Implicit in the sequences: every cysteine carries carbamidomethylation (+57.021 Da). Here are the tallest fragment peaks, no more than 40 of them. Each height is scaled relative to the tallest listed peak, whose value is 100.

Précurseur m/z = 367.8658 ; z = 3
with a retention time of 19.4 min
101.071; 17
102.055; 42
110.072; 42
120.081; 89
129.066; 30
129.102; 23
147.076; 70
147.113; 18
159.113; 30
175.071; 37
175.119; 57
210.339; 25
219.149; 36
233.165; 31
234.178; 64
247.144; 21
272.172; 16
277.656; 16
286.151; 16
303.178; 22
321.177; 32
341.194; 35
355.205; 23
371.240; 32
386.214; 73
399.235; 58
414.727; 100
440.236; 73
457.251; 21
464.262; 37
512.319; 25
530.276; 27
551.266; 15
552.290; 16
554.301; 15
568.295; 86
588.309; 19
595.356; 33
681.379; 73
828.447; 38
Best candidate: SSVFLQHQR
Confidence in the match: 99%
PTMs: none; Elemental formula: C48H76N16O14; Calculated mass: 1100.5727 Da; Observed mass: 1100.576 Da; Residues the ladder does not order: none
Ion assignments:
- imm Q, 101.071
- imm H, 110.072
- imm F, 120.081
- a2, 147.076
- b2, 175.071
- y1, 175.119
- VF-28 internal, 219.149
- VF internal, 247.144
- y2-17, 286.151
- y2, 303.178
- y5^2, 341.194
- y6^2, 414.727
- y3, 440.236
- y7^2, 464.262
- y4-17, 551.266
- y4, 568.295
- y5, 681.379
- y6, 828.447

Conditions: Sample origin: Homo sapiens. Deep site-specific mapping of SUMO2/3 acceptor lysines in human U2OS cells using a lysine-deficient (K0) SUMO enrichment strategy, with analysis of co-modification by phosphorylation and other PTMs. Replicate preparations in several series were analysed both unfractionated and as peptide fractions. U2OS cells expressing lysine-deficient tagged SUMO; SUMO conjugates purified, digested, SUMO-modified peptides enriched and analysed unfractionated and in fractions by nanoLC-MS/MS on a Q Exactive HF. Experimental condition: strain: U2OS; material: cells; method: Q Exactive HF. Protein digestion was performed with trypsin. Fragmentation by HCD.